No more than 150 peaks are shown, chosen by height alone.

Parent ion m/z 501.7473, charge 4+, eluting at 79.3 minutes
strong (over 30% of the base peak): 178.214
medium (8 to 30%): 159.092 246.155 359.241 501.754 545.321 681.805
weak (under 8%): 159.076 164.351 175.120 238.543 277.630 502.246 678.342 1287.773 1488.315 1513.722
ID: K[GG]GWWYAHFDGPWIAR
Probability: 90%
Mods: a diglycine remnant of ubiquitin on K1
Calculated monoisotopic mass: 2002.9591 Da
Precursor mass error: +0.5 ppm
Bonds covered: 5 of 14
Protein match: Unconventional myosin-VI (MYO6, Q9UM54)
Position in protein: 1199-1213
Species: Homo sapiens
Stretches of unproven order: K1-G10
Peak annotations: 159.092 is imm W | 175.120 is y1 | 246.155 is y2 | 359.241 is y3 | 545.321 is y4 | 681.805 is b10 2+

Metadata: The sample is from Homo sapiens. The study maps ubiquitylation sites in the ubiquitin ligase mysterin by ubiquitin remnant (K-ε-GG) profiling. HEK293T cells transiently expressed FLAG-tagged wild-type mysterin or its RING finger, RZ finger, ATPase, or combined mutants, or an empty mock control, each in duplicate. Sample details: strain: HEK293T; material: cells; genotype: mysterin RING finger and RZ finger mutant (H4014N/H4509A) overexpression; extract: K-ε-GG ubiquitin remnant peptide enrichment. Peptides were generated by digestion with trypsin. Recorded with HCD fragmentation (instrument: Orbitrap Fusion Lumos).